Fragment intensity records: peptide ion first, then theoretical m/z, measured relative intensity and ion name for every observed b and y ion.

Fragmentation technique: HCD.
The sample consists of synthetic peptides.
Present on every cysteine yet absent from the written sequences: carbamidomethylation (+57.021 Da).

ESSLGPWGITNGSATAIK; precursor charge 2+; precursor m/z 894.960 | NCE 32
Mz 147.113 Int 16 "y1"
Mz 217.082 Int 6 "b2"
Mz 260.197 Int 13 "y2"
Mz 304.114 Int 17 "b3"
Mz 331.234 Int 14 "y3"
Mz 432.282 Int 14 "y4"
Mz 474.219 Int 3 "b5"
Mz 503.319 Int 10 "y5"
Mz 590.351 Int 6 "y6"
Mz 609.828 Int 5 "y12 2+"
Mz 647.372 Int 27 "y7"
Mz 658.354 Int 54 "y13 2+"
Mz 686.865 Int 14 "y14 2+"
Mz 743.407 Int 3 "y15 2+"
Mz 761.415 Int 27 "y8"
Mz 814.373 Int 3 "b8"
Mz 862.463 Int 98 "y9"
Mz 975.547 Int 32 "y10"
Mz 1028.505 Int 3 "b10"
Mz 1032.568 Int 100 "y11"
Mz 1218.648 Int 22 "y12"
Mz 1315.700 Int 55 "y13"
Mz 1372.722 Int 48 "y14"
Mz 1485.806 Int 2 "y15"

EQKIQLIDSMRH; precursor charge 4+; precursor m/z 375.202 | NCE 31
Mz 156.077 Int 35 "y1"
Mz 222.113 Int 2 "y3 2+"
Mz 253.459 Int 1 "y6 3+"
Mz 258.108 Int 1 "b2"
Mz 265.629 Int 23 "y4 2+"
Mz 312.178 Int 12 "y2"
Mz 314.177 Int 1 "b5 2+"
Mz 323.142 Int 32 "y5 2+"
Mz 379.684 Int 24 "y6 2+"
Mz 414.233 Int 2 "y10 3+"
Mz 443.218 Int 16 "y3"
Mz 530.250 Int 47 "y4"
Mz 645.277 Int 100 "y5"
Mz 758.361 Int 18 "y6"
Mz 871.445 Int 3 "y7"

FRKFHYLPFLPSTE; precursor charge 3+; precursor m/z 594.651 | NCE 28
Mz 148.060 Int 28 "y1"
Mz 249.108 Int 19 "y2"
Mz 358.703 Int 2 "b5 2+"
Mz 433.193 Int 26 "y4"
Mz 440.235 Int 3 "b6 2+"
Mz 496.777 Int 17 "b7 2+"
Mz 545.303 Int 7 "b8 2+"
Mz 618.837 Int 33 "b9 2+"
Mz 675.380 Int 100 "b10 2+"
Mz 723.906 Int 6 "b11 2+"
Mz 767.422 Int 12 "b12 2+"
Mz 817.938 Int 5 "y13 2+"
Mz 817.946 Int 5 "b13 2+"
Mz 992.547 Int 8 "b7"
Mz 1349.752 Int 2 "b10"

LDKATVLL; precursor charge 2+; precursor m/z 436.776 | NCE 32
Mz 132.102 Int 100 "y1"
Mz 229.118 Int 7 "b2"
Mz 245.186 Int 39 "y2"
Mz 314.687 Int 1 "b6 2+"
Mz 357.213 Int 14 "b3"
Mz 380.234 Int 2 "y7 2+"
Mz 428.250 Int 23 "b4"
Mz 529.298 Int 27 "b5"
Mz 628.366 Int 74 "b6"
Mz 644.434 Int 6 "y6"
Mz 741.451 Int 10 "b7"
Mz 759.461 Int 5 "y7"

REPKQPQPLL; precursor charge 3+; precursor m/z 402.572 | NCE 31
Mz 132.102 Int 59 "y1"
Mz 245.186 Int 6 "y2"
Mz 286.151 Int 30 "b2"
Mz 320.182 Int 19 "b5 2+"
Mz 342.239 Int 11 "y3"
Mz 368.709 Int 43 "b6 2+"
Mz 432.738 Int 100 "b7 2+"
Mz 481.264 Int 10 "b8 2+"
Mz 511.299 Int 38 "b4"
Mz 639.357 Int 48 "b5"
Mz 736.410 Int 15 "b6"